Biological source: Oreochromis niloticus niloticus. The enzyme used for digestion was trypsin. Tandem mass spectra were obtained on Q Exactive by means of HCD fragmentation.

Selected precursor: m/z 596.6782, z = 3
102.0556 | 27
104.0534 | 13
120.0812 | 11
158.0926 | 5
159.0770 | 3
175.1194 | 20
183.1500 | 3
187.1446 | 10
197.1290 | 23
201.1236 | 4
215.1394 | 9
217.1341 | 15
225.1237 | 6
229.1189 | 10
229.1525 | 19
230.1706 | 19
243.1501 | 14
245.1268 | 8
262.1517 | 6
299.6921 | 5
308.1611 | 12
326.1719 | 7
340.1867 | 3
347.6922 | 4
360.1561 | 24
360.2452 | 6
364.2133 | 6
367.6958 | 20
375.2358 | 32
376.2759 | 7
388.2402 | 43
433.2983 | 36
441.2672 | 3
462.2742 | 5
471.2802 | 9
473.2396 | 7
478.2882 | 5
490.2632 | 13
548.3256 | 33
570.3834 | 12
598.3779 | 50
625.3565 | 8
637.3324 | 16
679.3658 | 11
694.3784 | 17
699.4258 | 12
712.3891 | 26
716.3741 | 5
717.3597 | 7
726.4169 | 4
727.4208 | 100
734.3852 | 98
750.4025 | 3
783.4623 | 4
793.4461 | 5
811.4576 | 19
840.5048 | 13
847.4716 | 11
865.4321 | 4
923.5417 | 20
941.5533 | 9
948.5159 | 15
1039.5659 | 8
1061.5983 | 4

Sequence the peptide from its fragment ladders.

Neutral precursor mass: 1787.013 Da, from m/z 596.6782 at charge 3+.

y series, read from the C-terminus, starting from water plus a proton (19.018):
y1 175.1194: +156.1016 = R
y2 262.1517: +87.0323 = S
y3 375.2358: +113.0841 = L/I
y4 490.2632: +115.0274 = D
y5 637.3324: +147.0692 = F
y6 734.3852: +97.0528 = P
y7 847.4716: +113.0864 = L/I
y8 948.5159: +101.0443 = T
y9 1061.5983: +113.0824 = L/I
Last y ion to whole peptide (MH+): 726.42 = a stretch of undetermined residues

Beginning at a proton (1.007), read the b ions from the N-terminus:
b2 388.2402: +387.2329 = tentatively A + S, or G + T, after taking off the terminal +229.16, order unknown
b4 598.3779: +210.1377 = tentatively L/I + P, order unknown
b5 727.4208: +129.0429 = E
b6 840.5048: +113.0840 = L/I
b7 941.5533: +101.0485 = T

The steps fix <gap 387.2329><gap 210.1377>ELTLPFDLSR, where a mass stands for residues that they leave open. Each L may be isoleucine.

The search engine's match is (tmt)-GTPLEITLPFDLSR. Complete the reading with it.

(tmt)-GT weighs 387.232, for the gap of 387.2329.
PL weighs 210.137, for the gap of 210.1377.
Its calculated mass is 1787.003 Da, and the precursor gives 1787.013.

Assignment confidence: secure
Assigned peaks:
Imm-E 102.06
Imm-F 120.08
y1-NH3 158.09
y1 175.12
internal IT-CO 187.14
internal IT-H2O 197.13
internal LS 201.12
internal IT 215.14
internal DL 229.12
whole tag 230.17
y2-NH3 245.13
y2 262.15
internal PLE 340.19
internal PFD 360.16
a2 360.25
y6(2+) 367.70
y3 375.24
b2 388.24
y4-NH3 473.24
y4 490.26
a4 570.38
b4 598.38
y5 637.33
a5 699.43
y6-H2O 716.37
y6-NH3 717.36
b5 727.42
y6 734.39
b6 840.50
y7 847.47
b7-H2O 923.54
b7 941.55
y8 948.52
y9 1061.60